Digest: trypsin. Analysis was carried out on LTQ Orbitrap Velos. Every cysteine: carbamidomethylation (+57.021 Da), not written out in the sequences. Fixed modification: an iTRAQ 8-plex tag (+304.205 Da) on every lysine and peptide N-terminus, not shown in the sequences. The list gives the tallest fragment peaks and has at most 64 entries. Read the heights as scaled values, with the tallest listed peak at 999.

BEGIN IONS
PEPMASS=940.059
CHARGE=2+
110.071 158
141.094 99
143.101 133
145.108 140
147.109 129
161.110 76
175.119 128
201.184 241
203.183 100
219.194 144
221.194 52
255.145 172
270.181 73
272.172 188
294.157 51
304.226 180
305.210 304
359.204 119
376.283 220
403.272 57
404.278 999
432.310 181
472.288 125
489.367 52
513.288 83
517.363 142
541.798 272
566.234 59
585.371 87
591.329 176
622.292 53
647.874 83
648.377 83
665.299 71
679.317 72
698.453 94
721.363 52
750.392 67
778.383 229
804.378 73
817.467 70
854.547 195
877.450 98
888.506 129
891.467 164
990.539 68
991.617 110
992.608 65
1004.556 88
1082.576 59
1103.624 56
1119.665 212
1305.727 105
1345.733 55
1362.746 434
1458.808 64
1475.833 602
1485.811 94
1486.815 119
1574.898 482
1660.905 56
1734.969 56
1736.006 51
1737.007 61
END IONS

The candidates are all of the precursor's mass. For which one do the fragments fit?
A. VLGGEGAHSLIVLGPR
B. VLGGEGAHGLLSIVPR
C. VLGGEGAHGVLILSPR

C: VLGGEGAHGVLILSPR.

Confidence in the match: secure
Ion assignments: 110.071 = imm H, 175.119 = y1, 255.145 = y2-NH3, 270.181 = GVL internal, 272.172 = y2, 294.157 = HGV internal, 305.210 = intact tag, 359.204 = y3, 376.283 = a1, 404.278 = b1, 472.288 = y4, 489.367 = a2, 513.288 = b8++, 517.363 = b2, 541.798 = b9++, 585.371 = y5, 591.329 = b10++, 647.874 = b11++, 648.377 = b11++ isotope, 698.453 = y6, 817.467 = b6, 854.547 = y8, 888.506 = b7, 1082.576 = b9, 1119.665 = y11, 1305.727 = y13, 1345.733 = y14-NH3, 1362.746 = y14, 1458.808 = y15-NH3, 1475.833 = y15